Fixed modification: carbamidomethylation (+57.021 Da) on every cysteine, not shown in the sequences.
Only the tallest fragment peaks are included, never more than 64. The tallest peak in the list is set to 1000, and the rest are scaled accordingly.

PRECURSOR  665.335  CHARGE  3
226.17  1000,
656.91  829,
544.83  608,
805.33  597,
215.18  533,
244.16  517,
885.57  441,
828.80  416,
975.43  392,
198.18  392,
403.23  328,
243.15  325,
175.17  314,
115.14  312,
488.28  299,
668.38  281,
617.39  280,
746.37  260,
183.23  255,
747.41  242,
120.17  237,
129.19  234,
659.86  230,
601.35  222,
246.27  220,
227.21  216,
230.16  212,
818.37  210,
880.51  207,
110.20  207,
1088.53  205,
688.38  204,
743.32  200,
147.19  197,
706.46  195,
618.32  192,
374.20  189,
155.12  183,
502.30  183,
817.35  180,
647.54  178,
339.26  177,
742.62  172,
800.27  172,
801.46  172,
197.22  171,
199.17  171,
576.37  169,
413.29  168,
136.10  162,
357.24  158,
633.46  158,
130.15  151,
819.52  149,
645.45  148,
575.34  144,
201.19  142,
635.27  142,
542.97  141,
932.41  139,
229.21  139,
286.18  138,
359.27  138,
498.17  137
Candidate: (+26)-AQLGDAFNGTIHCSHIVK
Chance of being right: 0.85
Also possible: something else (0.15)
Modifications: an acetaldehyde adduct on the N-terminus
Calculated mass: 1992.9840 Da
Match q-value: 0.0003
Source protein: Uncharacterized protein (SPN3US_0022, G5DEB5)
Species: Salmonella phage
Stretches of unproven order: A1-Q2, A6-F7, G9-I11, S14-H15
Fragment matches:
- 110.20: H immonium
- 120.17: F immonium
- 129.19: y1-H2O
- 147.19: y1
- 198.18: a2
- 226.17: b2
- 229.21: y2-NH3
- 246.27: y2
- 339.26: b3
- 359.27: y3
- 576.37: y10(2+)
- 633.46: y11(2+)
- 706.46: b13(2+)
- 742.62: y13(2+)
- 743.32: y6
- 800.27: y14(2+)
- 818.37: b15(2+)
- 828.80: y15(2+)
- 880.51: y7

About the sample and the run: In terms of species, the sample is from Salmonella phage SPN3US. Sample details: material: cells; medium: M9CA medium with glucose. Proteolytic enzyme: trypsin. MS instrument: Orbitrap Fusion Lumos. Fragments were measured at unit resolution, so match them within 0.5 m/z.